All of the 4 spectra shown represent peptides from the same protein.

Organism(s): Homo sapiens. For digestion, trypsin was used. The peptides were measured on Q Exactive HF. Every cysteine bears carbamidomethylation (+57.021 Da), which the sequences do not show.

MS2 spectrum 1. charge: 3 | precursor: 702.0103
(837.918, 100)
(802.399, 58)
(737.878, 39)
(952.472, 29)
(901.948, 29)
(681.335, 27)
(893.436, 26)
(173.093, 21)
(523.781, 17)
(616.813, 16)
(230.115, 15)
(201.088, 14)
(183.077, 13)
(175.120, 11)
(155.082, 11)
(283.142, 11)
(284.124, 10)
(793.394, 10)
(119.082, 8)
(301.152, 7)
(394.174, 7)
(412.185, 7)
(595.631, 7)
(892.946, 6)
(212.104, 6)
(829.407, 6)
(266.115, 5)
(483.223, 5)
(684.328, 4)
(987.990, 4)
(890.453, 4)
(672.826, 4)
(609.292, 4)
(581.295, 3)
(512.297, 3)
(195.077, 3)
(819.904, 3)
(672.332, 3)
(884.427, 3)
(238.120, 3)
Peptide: EATQAEIEADRSYQHSLR
Assignment confidence: almost certain, 99%
Peak assignments:
  173.093 a2
  175.120 y1
  183.077 b2-H2O
  201.088 b2
  212.104 int. TQ-H2O
  230.115 int. TQ
  283.142 int. ATQ-H2O
  284.124 b3-H2O
  301.152 int. ATQ
  412.185 b4-H2O
  483.223 b5-H2O
  512.297 y4
  523.781 y8 2+
  581.295 y9 2+
  616.813 y10 2+
  672.332 y11-H2O 2+
  672.826 y11-NH3 2+
  681.335 y11 2+
  737.878 y12 2+
  793.394 y13-H2O 2+
  802.399 y13 2+
  829.407 y14-NH3 2+
  837.918 y14 2+
  890.453 y7
  892.946 y15-H2O 2+
  893.436 y15-NH3 2+
  901.948 y15 2+
  952.472 y16 2+
  987.990 y17 2+

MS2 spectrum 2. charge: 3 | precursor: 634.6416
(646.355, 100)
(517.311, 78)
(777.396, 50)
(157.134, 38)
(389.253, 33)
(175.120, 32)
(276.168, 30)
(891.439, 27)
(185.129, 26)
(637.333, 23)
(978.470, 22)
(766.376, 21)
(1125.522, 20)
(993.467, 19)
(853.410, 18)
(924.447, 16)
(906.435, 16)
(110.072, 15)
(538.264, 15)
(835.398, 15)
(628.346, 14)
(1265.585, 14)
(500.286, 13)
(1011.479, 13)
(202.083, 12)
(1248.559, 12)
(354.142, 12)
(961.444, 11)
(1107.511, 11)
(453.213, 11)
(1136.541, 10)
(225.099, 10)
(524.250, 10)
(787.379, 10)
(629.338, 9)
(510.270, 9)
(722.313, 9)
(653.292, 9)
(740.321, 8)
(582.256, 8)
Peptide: LAESHVESASNMEQLTR
Assignment confidence: almost certain, 99%
Peak assignments:
  110.072 immonium H
  157.134 a2
  175.120 y1
  185.129 b2
  202.083 int. SN
  225.099 int. SH
  276.168 y2
  354.142 int. ESH
  389.253 y3
  453.213 int. ESHV
  500.286 y4-NH3
  510.270 a5
  517.311 y4
  538.264 b5
  628.346 y5-H2O
  637.333 b6
  646.355 y5
  766.376 b7
  777.396 y6
  835.398 b8-H2O
  853.410 b8
  891.439 y7
  906.435 b9-H2O
  924.447 b9
  961.444 y8-NH3
  978.470 y8
  993.467 b10-H2O
  1011.479 b10
  1107.511 b11-H2O
  1125.522 b11
  1136.541 y10
  1248.559 y11-NH3
  1265.585 y11

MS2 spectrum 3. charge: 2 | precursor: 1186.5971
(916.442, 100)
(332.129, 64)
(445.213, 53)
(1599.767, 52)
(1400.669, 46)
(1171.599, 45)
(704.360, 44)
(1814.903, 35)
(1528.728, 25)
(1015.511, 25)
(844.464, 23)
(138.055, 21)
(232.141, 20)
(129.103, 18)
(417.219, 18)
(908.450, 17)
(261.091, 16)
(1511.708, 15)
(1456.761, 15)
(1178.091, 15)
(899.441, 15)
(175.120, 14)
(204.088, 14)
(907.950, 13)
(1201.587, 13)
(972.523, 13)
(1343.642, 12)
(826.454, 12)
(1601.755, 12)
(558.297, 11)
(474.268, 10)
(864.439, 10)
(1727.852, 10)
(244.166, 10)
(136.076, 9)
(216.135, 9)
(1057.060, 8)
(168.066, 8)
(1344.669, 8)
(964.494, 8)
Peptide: MEALISKAQGGDGVVPDTELEGR
Assignment confidence: almost certain, 99%
Peak assignments:
  175.120 y1
  216.135 int. SK
  232.141 y2
  261.091 b2
  332.129 b3
  417.219 a4
  445.213 b4
  474.268 y4
  558.297 b5
  704.360 y6
  826.454 b8-H2O
  844.464 b8
  864.439 y17 2+
  899.441 y18-NH3 2+
  907.950 y18 2+
  908.450 y18 2+ 13C
  916.442 y8
  964.494 y19 2+
  972.523 b9
  1015.511 y9
  1171.599 y11
  1178.091 prec-NH3 2+
  1201.587 b12
  1343.642 y13
  1400.669 y14
  1456.761 b15
  1511.708 y15-NH3
  1528.728 y15
  1599.767 y16
  1727.852 y17
  1814.903 y18

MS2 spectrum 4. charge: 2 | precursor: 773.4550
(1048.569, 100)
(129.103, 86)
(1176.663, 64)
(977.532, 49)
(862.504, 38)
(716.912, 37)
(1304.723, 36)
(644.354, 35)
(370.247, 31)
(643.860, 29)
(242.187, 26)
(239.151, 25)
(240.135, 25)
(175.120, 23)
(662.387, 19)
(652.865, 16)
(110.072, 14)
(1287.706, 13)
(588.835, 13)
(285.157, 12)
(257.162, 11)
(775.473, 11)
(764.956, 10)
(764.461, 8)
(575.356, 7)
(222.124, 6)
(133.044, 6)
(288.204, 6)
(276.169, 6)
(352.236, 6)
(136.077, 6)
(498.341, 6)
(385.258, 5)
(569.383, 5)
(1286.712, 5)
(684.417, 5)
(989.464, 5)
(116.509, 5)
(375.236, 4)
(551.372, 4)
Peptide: IKQKADSLSSLVTR
Assignment confidence: almost certain, 99%
Peak assignments:
  175.120 y1
  242.187 b2
  257.162 int. KQ
  276.169 y2
  352.236 b3-H2O
  370.247 b3
  375.236 y3
  385.258 int. KQK
  498.341 b4
  551.372 b5-H2O
  569.383 b5
  575.356 y5
  588.835 y11 2+
  643.860 y12-H2O 2+
  644.354 y12-NH3 2+
  652.865 y12 2+
  662.387 y6
  716.912 y13 2+
  775.473 y7
  862.504 y8
  977.532 y9
  1048.569 y10
  1176.663 y11
  1286.712 y12-H2O
  1287.706 y12-NH3
  1304.723 y12

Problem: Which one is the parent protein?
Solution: Laminin subunit gamma-2 (LAMC2, Q13753).

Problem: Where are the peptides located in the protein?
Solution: MEALISKAQGGDGVVPDTELEGR (630-652), LAESHVESASNMEQLTR (764-780), EATQAEIEADRSYQHSLR (833-850), IKQKADSLSSLVTR (874-887).

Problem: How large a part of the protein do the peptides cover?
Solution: Of 1193 residues, they cover 72 (6%).